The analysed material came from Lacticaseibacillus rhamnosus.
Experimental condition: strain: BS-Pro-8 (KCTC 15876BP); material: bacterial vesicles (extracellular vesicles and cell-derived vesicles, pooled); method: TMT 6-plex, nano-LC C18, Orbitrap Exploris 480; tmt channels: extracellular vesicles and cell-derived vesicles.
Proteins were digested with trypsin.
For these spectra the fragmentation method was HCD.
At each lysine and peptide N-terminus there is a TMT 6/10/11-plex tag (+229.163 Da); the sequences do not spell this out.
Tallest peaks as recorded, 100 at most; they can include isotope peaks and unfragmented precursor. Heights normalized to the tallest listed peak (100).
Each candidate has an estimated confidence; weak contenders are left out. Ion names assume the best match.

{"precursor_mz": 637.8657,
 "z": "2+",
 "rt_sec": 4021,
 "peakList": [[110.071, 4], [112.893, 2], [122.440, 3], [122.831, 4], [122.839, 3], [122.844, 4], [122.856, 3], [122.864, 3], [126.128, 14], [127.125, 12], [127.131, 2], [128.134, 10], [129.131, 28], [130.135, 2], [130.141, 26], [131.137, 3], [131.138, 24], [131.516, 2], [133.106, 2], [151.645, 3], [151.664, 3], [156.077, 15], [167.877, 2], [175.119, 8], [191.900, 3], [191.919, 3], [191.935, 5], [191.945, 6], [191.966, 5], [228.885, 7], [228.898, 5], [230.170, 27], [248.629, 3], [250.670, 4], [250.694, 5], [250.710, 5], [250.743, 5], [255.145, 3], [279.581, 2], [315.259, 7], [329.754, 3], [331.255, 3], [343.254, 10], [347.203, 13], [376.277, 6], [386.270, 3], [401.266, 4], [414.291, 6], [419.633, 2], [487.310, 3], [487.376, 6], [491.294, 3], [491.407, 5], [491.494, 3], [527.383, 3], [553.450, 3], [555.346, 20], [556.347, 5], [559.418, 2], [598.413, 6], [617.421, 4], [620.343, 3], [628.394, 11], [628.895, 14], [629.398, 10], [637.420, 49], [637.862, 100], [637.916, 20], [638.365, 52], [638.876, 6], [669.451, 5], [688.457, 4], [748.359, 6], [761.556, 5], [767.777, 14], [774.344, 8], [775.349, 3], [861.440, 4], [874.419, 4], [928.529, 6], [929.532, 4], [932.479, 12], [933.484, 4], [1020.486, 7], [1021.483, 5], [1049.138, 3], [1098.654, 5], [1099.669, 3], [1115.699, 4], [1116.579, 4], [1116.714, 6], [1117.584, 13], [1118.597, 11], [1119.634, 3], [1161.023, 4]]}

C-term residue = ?
That is arginine (R).

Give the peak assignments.
y1 (175.119) | y3 (347.203) | y8 (748.359) | y9 (861.440) | y10 (932.479) | b1 (343.254) | b2 (414.291) | b4 (598.413) | b5 (669.451) | b8 (928.529) | a1 (315.259) | parent++ (637.862) | whole tag (230.170) | reporter ion (126.128) | reporter ion (127.125) | reporter ion (127.131) | reporter ion (128.134) | reporter ion (129.131) | reporter ion (130.135) | reporter ion (130.141) | reporter ion (131.137) | reporter ion (131.138) | parent++ isotope (638.365) | b8 isotope (929.532) | y10 isotope (933.484)

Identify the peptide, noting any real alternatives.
{"LAIAAGSDTAR": "99%"}

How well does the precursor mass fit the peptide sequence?
Compared with the calculated m/z (637.8669), the error amounts to -1.9 ppm.

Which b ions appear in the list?
b1, b2, b4, b5 and b8.

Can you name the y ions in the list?
y1, y3, y8, y9 and y10.